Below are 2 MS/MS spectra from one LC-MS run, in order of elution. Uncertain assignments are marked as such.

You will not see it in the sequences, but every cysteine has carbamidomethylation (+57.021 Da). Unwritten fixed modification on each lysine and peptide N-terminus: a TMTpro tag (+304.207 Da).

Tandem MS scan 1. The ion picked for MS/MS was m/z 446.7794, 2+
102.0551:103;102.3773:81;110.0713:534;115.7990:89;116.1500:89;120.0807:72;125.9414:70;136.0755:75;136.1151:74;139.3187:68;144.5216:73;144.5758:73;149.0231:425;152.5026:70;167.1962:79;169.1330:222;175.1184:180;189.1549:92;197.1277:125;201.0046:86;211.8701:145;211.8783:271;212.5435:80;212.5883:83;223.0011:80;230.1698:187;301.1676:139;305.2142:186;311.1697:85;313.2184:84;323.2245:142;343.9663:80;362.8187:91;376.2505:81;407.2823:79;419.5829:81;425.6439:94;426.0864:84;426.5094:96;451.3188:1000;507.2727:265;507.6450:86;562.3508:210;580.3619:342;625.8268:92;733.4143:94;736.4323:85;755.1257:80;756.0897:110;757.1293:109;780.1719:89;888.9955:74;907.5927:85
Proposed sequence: no confident match

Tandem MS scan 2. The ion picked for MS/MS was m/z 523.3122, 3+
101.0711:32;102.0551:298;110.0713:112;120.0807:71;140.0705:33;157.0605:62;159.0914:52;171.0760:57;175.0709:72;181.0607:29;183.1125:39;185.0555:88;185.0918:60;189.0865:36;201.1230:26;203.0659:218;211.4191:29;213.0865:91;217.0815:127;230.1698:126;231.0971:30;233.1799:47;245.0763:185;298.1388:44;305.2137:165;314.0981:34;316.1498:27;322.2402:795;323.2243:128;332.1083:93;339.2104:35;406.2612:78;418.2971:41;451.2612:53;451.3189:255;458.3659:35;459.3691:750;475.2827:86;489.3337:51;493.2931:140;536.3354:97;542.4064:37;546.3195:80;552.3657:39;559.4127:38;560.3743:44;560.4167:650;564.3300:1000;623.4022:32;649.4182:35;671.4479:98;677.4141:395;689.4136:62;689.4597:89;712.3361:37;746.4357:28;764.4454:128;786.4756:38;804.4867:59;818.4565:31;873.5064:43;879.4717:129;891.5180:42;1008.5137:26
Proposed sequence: LVESADTPK
Assignment confidence: low, 55%
Competing matches: SIALDSEPK (very low, 10%)
Assigned peaks for the leading candidate:
  451.32 y1
  649.42 y3
  764.45 y4
  418.30 b1
  746.44 y4-H2O
  818.46 y5-NH3
  102.06 E immonium
  305.21 whole tag

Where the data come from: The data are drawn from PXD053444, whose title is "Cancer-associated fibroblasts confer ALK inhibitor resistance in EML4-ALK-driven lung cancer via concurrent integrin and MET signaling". Sample origin: Homo sapiens. The study asks how cancer-associated fibroblasts make EML4-ALK-driven non-small cell lung cancer cells resistant to ALK kinase inhibitors. Cell-type-specific labelling with amino acid precursors (CTAP) was combined with TMTpro 16-plex expression proteomics to compare cancer cells in monoculture and in coculture with fibroblasts, treated with vehicle (DMSO) or an ALK inhibitor, with 4 replicates each. All runs here are high-pH fractions of one multiplexed pool. The peptides come from proteins digested with trypsin. Measured on Q Exactive (HCD).